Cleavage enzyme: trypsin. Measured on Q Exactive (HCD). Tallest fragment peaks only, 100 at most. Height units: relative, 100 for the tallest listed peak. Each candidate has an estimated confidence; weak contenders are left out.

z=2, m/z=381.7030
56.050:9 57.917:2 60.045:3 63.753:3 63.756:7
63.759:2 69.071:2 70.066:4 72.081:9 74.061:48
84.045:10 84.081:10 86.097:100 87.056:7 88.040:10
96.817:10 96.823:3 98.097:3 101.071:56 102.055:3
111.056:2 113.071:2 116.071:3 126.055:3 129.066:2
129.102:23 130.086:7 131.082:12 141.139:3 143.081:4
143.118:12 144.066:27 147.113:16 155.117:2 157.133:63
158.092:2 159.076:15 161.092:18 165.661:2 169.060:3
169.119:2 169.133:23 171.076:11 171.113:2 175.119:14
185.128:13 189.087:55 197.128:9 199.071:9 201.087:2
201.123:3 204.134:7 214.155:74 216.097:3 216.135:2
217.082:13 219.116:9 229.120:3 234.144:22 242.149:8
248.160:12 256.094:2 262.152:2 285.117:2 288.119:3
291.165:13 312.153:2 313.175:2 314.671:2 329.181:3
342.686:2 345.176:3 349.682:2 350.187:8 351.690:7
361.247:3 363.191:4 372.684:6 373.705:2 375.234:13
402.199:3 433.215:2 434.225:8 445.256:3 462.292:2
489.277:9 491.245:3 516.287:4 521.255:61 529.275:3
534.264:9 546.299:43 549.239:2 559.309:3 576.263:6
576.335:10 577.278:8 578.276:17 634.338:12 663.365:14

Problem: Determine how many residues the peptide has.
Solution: The peptide is 7 residues long.

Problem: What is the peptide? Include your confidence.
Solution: [Carbamidomethyl]-ALSAESK, 85%

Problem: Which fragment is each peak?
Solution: 60.045 [imm S]; 84.045 [imm E-H2O]; 84.081 [imm K-NH3]; 86.097 [imm L/I]; 101.071 [a1]; 102.055 [imm E]; 129.066 [b1]; 129.102 [y1-H2O]; 130.086 [y1-NH3]; 147.113 [y1]; 214.155 [a2]; 216.135 [y2-H2O]; 234.144 [y2]; 242.149 [b2]; 288.119 [SAE internal]; 329.181 [b3]; 345.176 [y3-H2O]; 363.191 [y3]; 434.225 [y4]; 521.255 [y5]; 634.338 [y6]